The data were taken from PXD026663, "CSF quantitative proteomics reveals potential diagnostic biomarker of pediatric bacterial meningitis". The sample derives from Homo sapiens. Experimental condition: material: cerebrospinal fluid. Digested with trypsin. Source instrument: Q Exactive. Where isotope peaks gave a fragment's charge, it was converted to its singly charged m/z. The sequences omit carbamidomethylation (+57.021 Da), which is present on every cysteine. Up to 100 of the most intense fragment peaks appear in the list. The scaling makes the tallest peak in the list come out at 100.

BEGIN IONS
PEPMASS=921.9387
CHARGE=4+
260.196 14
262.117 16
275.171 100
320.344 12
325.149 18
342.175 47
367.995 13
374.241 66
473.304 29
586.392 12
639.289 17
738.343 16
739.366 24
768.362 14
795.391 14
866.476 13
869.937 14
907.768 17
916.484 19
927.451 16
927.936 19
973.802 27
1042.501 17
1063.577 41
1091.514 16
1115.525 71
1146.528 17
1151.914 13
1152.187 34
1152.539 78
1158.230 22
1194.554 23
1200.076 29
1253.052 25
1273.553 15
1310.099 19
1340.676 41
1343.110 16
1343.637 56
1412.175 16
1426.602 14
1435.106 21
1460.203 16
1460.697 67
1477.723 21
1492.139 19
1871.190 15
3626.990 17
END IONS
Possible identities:
1) NVQFNYPHTSVTDVTQN(+0.98)NFHNYFGGSEIVVAGK - 0.75
2) NVQFNYPHTSVTDVTQNN(+0.98)FHNYFGGSEIVVAGK - 0.10
3) anything else - 0.15
Positional isomers that this scan does not fully resolve.
What each peak is, assuming the first: y3 at 275.171 | y4 at 374.241 | y5 at 473.304 | y6 at 586.392 | y11 at 1063.577 | y13 at 1340.676 | y14 at 1477.723 | y14^2 at 739.366 | y16^2 at 869.937 | y17^2 at 927.451 | y20^2 at 1091.514 | y27^2 at 1460.203 | y27^3 at 973.802 | b3 at 342.175 | y14-NH3 at 1460.697 | b3-NH3 at 325.149 | internal-FN at 262.117